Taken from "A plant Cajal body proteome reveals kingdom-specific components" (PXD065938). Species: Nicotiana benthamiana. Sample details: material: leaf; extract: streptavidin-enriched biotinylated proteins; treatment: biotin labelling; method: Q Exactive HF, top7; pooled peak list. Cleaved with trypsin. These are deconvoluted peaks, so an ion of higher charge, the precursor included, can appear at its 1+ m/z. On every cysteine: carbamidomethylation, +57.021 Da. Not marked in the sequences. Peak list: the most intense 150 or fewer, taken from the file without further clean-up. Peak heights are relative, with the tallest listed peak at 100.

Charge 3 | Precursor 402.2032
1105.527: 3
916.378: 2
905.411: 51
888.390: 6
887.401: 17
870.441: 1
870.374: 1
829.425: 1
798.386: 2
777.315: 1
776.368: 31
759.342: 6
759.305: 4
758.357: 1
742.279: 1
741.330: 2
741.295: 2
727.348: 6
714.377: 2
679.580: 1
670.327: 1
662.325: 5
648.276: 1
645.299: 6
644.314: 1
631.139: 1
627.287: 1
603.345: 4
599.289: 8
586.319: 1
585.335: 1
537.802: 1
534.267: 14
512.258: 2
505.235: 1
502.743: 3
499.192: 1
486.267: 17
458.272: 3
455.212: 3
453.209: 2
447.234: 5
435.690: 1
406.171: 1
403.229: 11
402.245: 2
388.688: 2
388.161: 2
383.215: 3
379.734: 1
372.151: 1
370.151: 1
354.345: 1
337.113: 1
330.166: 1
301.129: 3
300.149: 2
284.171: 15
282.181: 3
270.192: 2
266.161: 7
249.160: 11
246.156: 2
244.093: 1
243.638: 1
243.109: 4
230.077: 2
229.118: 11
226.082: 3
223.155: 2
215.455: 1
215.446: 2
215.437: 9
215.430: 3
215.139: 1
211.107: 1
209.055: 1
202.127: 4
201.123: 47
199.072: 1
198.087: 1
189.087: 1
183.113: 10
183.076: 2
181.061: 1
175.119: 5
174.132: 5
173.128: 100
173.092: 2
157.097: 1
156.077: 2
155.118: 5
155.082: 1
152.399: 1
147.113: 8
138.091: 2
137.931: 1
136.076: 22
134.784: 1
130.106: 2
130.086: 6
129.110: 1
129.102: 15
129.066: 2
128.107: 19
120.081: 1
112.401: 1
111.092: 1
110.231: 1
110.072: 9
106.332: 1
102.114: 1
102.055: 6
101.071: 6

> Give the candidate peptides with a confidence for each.
* VTVENQSYHK	0.99

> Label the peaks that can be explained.
m/z 147.113: y1 +K
m/z 284.171: y2 +H
m/z 447.234: y3 +Y
m/z 534.267: y4 +S
m/z 662.325: y5 +Q
m/z 776.368: y6 +N
m/z 388.688: y6^2
m/z 905.411: y7 +E
m/z 453.209: y7^2
m/z 502.743: y8^2 +V
m/z 1105.527: y9 +T
m/z 201.123: b2 +VT
m/z 129.102: y1-H2O
m/z 130.086: y1-NH3
m/z 266.161: y2-H2O
m/z 644.314: y5-H2O
m/z 645.299: y5-NH3
m/z 759.342: y6-NH3
m/z 887.401: y7-H2O
m/z 888.390: y7-NH3
m/z 183.113: b2-H2O
m/z 282.181: b3-H2O
m/z 173.128: a2
m/z 211.107: internal VE-H2O
m/z 226.082: internal EN-H2O
m/z 229.118: internal VE
m/z 243.109: internal NQ
m/z 244.093: internal EN
m/z 301.129: internal YH
m/z 330.166: internal TVE
m/z 370.151: internal SYH-H2O
m/z 372.151: internal ENQ
m/z 388.161: internal SYH
m/z 101.071: immonium Q
m/z 102.055: immonium E
m/z 110.072: immonium H
m/z 136.076: immonium Y
m/z 130.106: y1-H2O 13C
m/z 174.132: a2 13C
m/z 202.127: b2 13C

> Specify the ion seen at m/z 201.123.
m/z 201.123 is labelled b2, which refers to the first 2 residues (VT), charge 1+.

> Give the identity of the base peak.
The annotation at m/z 173.128 is a2, which stands for the first 2 residues (VT), charge 1+, minus CO.

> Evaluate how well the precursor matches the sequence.
Theory gives m/z 402.2034; the error is then -0.5 ppm.